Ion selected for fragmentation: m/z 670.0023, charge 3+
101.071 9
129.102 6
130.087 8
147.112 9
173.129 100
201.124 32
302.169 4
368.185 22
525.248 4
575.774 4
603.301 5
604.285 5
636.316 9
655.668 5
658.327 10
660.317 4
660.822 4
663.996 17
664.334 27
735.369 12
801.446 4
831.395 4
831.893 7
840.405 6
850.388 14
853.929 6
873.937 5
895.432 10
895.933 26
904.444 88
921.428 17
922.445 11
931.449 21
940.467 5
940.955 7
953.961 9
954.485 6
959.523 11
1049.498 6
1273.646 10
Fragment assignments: [(173.129, "a2"), (904.444, "y16²⁺"), (201.124, "b2"), (664.334, "precursor-NH3³⁺"), (895.933, "y16-NH3²⁺"), (368.185, "y6²⁺"), (931.449, "b17²⁺"), (921.428, "y8"), (663.996, "precursor-H2O³⁺"), (850.388, "y7"), (735.369, "y6"), (959.523, "b9"), (922.445, "b17-H2O²⁺"), (1273.646, "b12"), (895.432, "y16-H2O²⁺"), (147.112, "y1"), (953.961, "y17²⁺"), (101.071, "immonium Q"), (130.087, "y1-NH3"), (129.102, "y1-H2O"), (1049.498, "y9"), (853.929, "y15²⁺"), (873.937, "b16²⁺"), (604.285, "y11²⁺"), (603.301, "y16³⁺"), (525.248, "y9²⁺"), (801.446, "b7"), (302.169, "b3"), (575.774, "y10²⁺")]
Suggested sequence: TVTTRIEGTQADTRESDK
Assignment confidence: 99%
Molecular formula: C80H138N26O34
Calculated mass: 2006.9869 Da
Precursor mass error: -0.9 ppm
Share of listed intensity explained: 88%
Bond coverage: 11 of 17
Source protein: Exocyst complex component 3 (EXOC3, O60645)
Species: Homo sapiens
Observed mass: 2006.985 Da

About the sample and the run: Origin (species): Homo sapiens. The peptides come from proteins digested with trypsin. Precursors were fragmented using HCD.